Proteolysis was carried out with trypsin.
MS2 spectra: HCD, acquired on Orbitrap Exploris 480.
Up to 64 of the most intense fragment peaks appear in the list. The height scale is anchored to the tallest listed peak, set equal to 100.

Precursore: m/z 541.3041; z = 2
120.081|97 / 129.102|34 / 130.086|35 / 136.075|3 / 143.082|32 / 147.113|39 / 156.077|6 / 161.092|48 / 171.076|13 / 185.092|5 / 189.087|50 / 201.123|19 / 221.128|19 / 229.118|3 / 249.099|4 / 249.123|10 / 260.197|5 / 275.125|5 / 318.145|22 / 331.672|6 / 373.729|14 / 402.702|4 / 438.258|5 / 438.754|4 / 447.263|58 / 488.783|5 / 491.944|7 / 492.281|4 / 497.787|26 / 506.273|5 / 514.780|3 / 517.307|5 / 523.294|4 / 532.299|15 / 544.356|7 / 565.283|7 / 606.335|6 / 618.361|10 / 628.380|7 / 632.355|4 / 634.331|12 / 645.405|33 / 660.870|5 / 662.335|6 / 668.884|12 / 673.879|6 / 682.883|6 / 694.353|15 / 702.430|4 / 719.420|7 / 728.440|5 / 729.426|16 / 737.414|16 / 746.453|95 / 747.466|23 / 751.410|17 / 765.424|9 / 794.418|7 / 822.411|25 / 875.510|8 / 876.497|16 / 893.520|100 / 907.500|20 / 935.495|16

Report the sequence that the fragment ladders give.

With m/z 541.3041 and charge 2+, the precursor has a neutral mass of 1080.594 Da.

Here is the y series, read from the C-terminus and starting from water plus a proton (19.018):
y1 147.113: +128.095 = K
y2 260.197: +113.084 = L/I
y4 544.356: +284.159 = a gap that fits Q + R (order open)
y5 645.405: +101.049 = T
y6 746.453: +101.048 = T
y7 893.520: +147.067 = F
Step from the final y ion to the whole peptide (MH+): 188.08 = a gap that fits G + M, or S + T (order open)

We read the b series from the N-terminus, starting from a proton (1.007):
b2 189.087: +188.080 = a gap that fits G + M, or S + T (order open)
b 694.353: +505.266 = residues left unassigned
b 822.411: +128.058 = Q
b 935.495: +113.084 = L/I
Mass difference, last b ion to MH+ minus H2O: 128.10 = K

Given the precursor mass, the b ion at 694.353 and the y ion at 544.356 break bonds that are 156.10 apart: R

Reading, N- to C-terminus: [gap 188.080]FTTRQLK (unresolved stretches are given as masses). Any L could be I.

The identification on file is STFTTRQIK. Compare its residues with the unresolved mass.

188.080 Da is ST, whose residues add up to 188.080.
Peptide mass: 1080.593 Da (calculated).

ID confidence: near certain
Annotation: immonium F = 120.081 | y1-H2O = 129.102 | y1-NH3 = 130.086 | y1 = 147.113 | a2 = 161.092 | b2-H2O = 171.076 | b2 = 189.087 | internal TF-CO = 221.128 | internal TF = 249.123 | y2 = 260.197 | b3-H2O = 318.145 | y6^2 = 373.729 | b7-H2O^2 = 402.702 | y7-H2O^2 = 438.258 | y7-NH3^2 = 438.754 | y7^2 = 447.263 | y8-H2O^2 = 488.783 | y8^2 = 497.787 | internal FTTR = 506.273 | precursor-H2O^2 = 532.299 | y4 = 544.356 | y5-NH3 = 628.380 | y5 = 645.405 | b6 = 694.353 | y6-H2O = 728.440 | y6-NH3 = 729.426 | y6 = 746.453 | a7 = 794.418 | b7 = 822.411 | y7-H2O = 875.510 | y7-NH3 = 876.497 | y7 = 893.520 | a8 = 907.500 | b8 = 935.495